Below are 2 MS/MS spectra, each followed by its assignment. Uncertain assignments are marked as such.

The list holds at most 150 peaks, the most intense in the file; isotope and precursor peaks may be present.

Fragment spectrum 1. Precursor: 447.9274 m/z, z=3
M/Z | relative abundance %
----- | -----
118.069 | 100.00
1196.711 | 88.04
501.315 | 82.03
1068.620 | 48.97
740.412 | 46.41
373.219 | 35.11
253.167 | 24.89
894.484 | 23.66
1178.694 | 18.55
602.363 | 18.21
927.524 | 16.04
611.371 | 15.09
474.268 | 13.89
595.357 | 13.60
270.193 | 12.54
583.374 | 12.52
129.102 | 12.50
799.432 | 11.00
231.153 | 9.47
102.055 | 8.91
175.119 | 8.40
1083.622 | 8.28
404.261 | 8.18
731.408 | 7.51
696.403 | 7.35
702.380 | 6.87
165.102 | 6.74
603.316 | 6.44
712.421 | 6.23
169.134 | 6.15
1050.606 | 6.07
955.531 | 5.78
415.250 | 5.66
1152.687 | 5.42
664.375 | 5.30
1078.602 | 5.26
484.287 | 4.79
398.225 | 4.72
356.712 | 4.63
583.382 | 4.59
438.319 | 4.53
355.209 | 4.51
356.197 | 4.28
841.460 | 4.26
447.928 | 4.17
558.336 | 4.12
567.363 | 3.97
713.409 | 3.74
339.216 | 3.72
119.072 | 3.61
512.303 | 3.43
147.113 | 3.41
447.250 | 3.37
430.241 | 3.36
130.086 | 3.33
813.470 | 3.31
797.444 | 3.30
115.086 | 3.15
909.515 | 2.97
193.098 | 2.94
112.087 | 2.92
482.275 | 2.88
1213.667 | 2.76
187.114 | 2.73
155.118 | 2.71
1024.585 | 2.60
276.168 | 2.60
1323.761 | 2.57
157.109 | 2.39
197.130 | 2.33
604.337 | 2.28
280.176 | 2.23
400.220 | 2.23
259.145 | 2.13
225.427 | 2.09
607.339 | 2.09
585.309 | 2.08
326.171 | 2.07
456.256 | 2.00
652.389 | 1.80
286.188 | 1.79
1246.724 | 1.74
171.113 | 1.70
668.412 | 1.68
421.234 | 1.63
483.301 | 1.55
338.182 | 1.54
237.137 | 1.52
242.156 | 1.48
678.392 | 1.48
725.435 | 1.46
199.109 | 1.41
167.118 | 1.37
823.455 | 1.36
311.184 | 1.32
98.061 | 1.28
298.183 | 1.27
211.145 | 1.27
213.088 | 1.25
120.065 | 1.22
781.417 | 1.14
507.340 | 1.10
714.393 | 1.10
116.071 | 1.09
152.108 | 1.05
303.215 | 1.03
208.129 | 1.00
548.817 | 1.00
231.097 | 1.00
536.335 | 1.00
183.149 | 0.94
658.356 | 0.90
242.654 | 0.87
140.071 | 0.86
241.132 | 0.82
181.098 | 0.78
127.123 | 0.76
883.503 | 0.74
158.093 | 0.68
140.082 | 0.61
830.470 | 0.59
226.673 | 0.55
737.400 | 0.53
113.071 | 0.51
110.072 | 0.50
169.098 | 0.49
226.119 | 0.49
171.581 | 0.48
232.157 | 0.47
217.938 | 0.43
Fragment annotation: 175.119 = y1; 501.315 = y4; 602.363 = y5; 157.109 = b2++; 740.412 = b6; 841.460 = b7; 421.234 = b7++; 158.093 = y1-NH3; 483.301 = y4-H2O; 484.287 = y4-NH3; 712.421 = y6-H2O; 356.712 = y6-H2O++; 823.455 = b7-H2O; 813.470 = a7; 447.928 = precursor+++; 456.256 = int(RDLA); 112.087 = imm. R-NH3
Proposed peptides:
- RRDLAQTLVNR [60%]
- other [40%]
Observed mass: 1340.760 Da

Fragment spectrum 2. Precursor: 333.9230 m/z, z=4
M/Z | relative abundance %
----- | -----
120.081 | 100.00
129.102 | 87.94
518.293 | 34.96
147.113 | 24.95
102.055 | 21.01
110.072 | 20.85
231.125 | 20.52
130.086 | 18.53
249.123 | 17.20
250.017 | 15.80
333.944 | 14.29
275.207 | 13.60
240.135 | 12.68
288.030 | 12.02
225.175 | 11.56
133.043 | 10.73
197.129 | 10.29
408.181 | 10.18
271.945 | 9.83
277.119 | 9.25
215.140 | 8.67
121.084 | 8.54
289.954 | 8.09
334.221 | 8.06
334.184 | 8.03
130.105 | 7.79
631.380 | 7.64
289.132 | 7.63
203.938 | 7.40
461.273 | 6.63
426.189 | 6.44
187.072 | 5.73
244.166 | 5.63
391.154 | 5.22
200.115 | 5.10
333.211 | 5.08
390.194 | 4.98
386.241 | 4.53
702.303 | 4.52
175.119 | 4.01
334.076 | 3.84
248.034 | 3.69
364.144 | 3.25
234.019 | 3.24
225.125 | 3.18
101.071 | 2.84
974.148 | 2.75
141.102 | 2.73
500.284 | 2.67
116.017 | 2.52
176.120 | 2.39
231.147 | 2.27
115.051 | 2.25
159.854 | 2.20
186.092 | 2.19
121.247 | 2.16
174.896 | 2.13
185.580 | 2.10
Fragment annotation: 147.113 = y1; 275.207 = y2; 461.273 = y4; 518.293 = y5; 631.380 = y6; 289.132 = b2; 426.189 = b3; 702.303 = b5; 129.102 = y1-H2O; 130.086 = y1-NH3; 386.241 = y3-H2O; 500.284 = y5-H2O; 408.181 = b3-H2O; 133.043 = a1; 115.051 = int(GG); 187.072 = int(GE); 249.123 = int(FE-CO); 277.119 = int(FE); 102.055 = imm. E; 110.072 = imm. H; 120.081 = imm. F; 121.084 = imm. F M+1; 130.105 = y1-H2O M+1
Proposed peptides:
- C[+57.0215]KHFELGGEKK [99%]
Mods: carbamidomethylation on C1; Calculated monoisotopic mass: 1331.6656 Da; From protein: Large ribosomal subunit protein eL42A (RPL42A, P0CX27); Protein's organism: Saccharomyces cerevisiae; Observed mass: 1331.663 Da

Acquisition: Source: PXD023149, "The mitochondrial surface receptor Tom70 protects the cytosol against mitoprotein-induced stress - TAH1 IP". Sample source (organism): Saccharomyces cerevisiae. Experimental condition: material: cell lysate; extract: GFP-Trap immunoprecipitate. Proteins were digested with trypsin. Tandem mass spectra were obtained on Q Exactive HF. The peak lists were processed by MaxQuant, which moves fragments of known charge to their 1+ m/z.